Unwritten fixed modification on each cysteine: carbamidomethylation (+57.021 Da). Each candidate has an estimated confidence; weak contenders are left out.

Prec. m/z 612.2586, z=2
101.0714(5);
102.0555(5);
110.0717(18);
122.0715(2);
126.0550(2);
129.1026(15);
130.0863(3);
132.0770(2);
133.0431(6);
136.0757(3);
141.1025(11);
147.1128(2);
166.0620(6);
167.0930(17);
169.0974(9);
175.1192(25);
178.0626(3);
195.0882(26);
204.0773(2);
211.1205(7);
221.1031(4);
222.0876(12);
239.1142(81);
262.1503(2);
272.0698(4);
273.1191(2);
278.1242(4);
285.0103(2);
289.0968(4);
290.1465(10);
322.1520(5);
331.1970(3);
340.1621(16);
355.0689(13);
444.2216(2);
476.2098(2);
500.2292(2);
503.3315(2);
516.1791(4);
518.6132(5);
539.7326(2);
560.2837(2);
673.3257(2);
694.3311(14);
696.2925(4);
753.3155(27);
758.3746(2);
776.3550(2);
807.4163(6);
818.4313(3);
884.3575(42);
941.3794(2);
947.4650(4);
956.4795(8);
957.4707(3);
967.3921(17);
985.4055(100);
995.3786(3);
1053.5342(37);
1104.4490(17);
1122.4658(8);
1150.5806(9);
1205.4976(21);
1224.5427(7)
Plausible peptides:
1. THTMGGYGEDR, confident, 99%
Explained intensity: 57%
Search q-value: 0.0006
Ion assignments:
101.0714(5) <unknown>;
102.0555(5) <Imm-E>;
110.0717(18) <Imm-H>;
122.0715(2) <unknown>;
126.0550(2) <unknown>;
129.1026(15) <unknown>;
130.0863(3) <unknown>;
132.0770(2) <unknown>;
133.0431(6) <unknown>;
136.0757(3) <Imm-Y>;
141.1025(11) <unknown>;
147.1128(2) <unknown>;
166.0620(6) <unknown>;
167.0930(17) <unknown>;
169.0974(9) <unknown>;
175.1192(25) <y1>;
178.0626(3) <unknown>;
195.0882(26) <unknown>;
204.0773(2) <unknown>;
211.1205(7) <a2>;
221.1031(4) <b2-18>;
222.0876(12) <unknown>;
239.1142(81) <b2>;
262.1503(2) <unknown>;
272.0698(4) <unknown>;
273.1191(2) <y2-17>;
278.1242(4) <unknown>;
285.0103(2) <unknown>;
289.0968(4) <unknown>;
290.1465(10) <y2>;
322.1520(5) <b3-18>;
331.1970(3) <unknown>;
340.1621(16) <b3>;
355.0689(13) <unknown>;
444.2216(2) <unknown>;
476.2098(2) <y4>;
500.2292(2) <unknown>;
503.3315(2) <unknown>;
516.1791(4) <unknown>;
518.6132(5) <unknown>;
539.7326(2) <unknown>;
560.2837(2) <unknown>;
673.3257(2) <unknown>;
694.3311(14) <unknown>;
696.2925(4) <y6>;
753.3155(27) <y7>;
758.3746(2) <unknown>;
776.3550(2) <unknown>;
807.4163(6) <unknown>;
818.4313(3) <unknown>;
884.3575(42) <y8>;
941.3794(2) <unknown>;
947.4650(4) <unknown>;
956.4795(8) <unknown>;
957.4707(3) <unknown>;
967.3921(17) <y9-18>;
985.4055(100) <y9>;
995.3786(3) <unknown>;
1053.5342(37) <unknown>;
1104.4490(17) <y10-18>;
1122.4658(8) <y10>;
1150.5806(9) <unknown>;
1205.4976(21) <unknown>;
1224.5427(7) <unknown>

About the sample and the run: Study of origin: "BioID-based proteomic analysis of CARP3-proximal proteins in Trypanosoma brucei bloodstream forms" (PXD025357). The sample under study is from Trypanosoma brucei. Sample conditions: material: cells; time: bloodstream form. Digestion: trypsin. For these measurements the instrument was Q Exactive. Note that fragments of known charge are reported as if singly charged.